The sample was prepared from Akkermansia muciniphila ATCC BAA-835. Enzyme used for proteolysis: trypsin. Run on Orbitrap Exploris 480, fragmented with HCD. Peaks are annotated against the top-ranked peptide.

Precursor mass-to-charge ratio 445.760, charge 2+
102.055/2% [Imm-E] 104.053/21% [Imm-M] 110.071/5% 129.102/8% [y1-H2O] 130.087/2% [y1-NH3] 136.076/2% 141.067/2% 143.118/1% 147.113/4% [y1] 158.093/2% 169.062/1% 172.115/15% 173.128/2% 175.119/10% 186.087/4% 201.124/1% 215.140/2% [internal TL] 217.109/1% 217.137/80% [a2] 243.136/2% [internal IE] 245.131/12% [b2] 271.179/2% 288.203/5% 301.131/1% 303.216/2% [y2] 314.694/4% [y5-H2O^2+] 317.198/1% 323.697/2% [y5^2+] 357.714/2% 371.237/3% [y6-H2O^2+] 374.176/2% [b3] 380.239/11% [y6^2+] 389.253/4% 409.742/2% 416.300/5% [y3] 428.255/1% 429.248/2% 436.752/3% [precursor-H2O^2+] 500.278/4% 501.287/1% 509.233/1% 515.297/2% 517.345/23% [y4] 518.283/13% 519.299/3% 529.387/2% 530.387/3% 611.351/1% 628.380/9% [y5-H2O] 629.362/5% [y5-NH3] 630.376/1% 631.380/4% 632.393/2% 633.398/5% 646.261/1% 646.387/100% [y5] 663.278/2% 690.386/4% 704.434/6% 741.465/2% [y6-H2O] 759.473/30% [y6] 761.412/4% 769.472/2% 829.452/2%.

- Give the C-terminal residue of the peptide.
  Lysine, symbol K.

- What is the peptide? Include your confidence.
  1. MIETLRK (confidence 99%)